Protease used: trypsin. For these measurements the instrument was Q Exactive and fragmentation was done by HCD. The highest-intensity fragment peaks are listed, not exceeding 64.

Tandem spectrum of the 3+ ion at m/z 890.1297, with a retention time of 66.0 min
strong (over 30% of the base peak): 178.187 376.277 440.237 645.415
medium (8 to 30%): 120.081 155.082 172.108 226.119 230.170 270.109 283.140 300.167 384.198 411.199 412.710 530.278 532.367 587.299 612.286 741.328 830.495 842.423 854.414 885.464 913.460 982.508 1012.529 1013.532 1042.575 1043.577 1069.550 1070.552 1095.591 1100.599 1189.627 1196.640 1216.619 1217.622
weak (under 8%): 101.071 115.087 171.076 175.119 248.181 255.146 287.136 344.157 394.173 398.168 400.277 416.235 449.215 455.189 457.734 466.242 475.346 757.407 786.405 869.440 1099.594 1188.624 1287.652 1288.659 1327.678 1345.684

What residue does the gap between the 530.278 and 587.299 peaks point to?
It works out to 57.021, which fits glycine (G) (residue mass 57.021).

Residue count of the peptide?
Residue count: 24.

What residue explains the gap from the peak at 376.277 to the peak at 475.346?
A gap of 99.069 fits valine (V), residue mass 99.068.

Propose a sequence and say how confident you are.
[+229.1629]-GENGPTGAVGFAGPQGPDGQP[+15.9949]GVK[+229.1629]
Match probability: 90%
Close rivals: -

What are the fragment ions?
y1 = 376.277, y2 = 475.346, y3 = 532.367, y4 = 645.415, y6 = 830.495, y8 = 1042.575, y9 = 1099.594, b2 = 416.235, b3 = 530.278, b4 = 587.299, b7 = 842.423, b8 = 913.460, b9 = 1012.529, b10 = 1069.550, b11 = 1216.619, b12 = 1287.652, a8 = 885.464, a11 = 1188.624, AGP internal = 226.119, GPD internal = 270.109, GPQ internal = 283.140, ENGP internal = 398.168, immonium Q = 101.071, immonium F = 120.081, tag ion = 230.170, b9 13C = 1013.532, y8 13C = 1043.577, b10 13C = 1070.552, b11 13C = 1217.622, b12 13C = 1288.659

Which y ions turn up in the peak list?
y1, y2, y3, y4, y6, y8 and y9.

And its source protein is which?
Collagen alpha-2(V) chain (COL5A2, P05997), residues 837 to 860.

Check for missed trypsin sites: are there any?
Missed cleavages: none.